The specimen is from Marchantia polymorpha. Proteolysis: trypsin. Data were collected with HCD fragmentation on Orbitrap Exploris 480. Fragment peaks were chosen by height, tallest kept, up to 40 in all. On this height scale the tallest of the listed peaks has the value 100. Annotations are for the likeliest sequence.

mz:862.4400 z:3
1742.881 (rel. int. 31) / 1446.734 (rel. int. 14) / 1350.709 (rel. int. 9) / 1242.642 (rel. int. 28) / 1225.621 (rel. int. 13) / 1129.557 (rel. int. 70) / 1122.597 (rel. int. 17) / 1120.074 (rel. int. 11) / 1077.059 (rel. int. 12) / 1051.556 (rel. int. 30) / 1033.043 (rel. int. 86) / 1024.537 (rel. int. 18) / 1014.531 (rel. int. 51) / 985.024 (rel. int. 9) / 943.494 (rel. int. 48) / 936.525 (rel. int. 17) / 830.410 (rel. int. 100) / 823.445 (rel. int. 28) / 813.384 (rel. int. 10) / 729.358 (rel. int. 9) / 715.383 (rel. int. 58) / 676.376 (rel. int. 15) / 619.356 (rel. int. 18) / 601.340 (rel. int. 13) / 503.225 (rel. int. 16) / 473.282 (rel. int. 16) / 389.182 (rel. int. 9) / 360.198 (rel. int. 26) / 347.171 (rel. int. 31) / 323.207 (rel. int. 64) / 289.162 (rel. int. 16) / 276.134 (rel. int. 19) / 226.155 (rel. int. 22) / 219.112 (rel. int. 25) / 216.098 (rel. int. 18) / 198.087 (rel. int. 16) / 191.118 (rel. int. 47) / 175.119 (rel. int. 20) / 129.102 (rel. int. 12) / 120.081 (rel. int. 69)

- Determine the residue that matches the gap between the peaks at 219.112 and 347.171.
  The observed gap, 128.059, agrees with the residue mass of glutamine (Q), 128.059.

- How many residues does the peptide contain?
  Its length is 24 residues.

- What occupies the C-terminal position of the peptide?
  The residue is arginine (R).

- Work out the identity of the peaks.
  y1 175.119
y2 289.162
y3 360.198
y4 473.282
y5 601.340
y6 715.383
y7 830.410
y8 943.494
y9 1014.531
y10 1129.557
y11 1242.642
y13 1446.734
y16 1742.881
y19++ 1033.043
y21++ 1120.074
b2 219.112
b3 347.171
y7-NH3 813.384
y11-NH3 1225.621
y19-NH3++ 1024.537
b5-H2O 503.225
a2 191.118
int. QS-H2O 198.087
int. QS 216.098
int. PK 226.155
int. FQ 276.134
int. PPK 323.207
int. PPKPAQ 619.356
immonium F 120.081

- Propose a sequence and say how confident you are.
  - AFQSSPPKPAQGFLDAIDNQLANR | almost certain

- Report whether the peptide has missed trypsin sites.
  Missed sites: 0.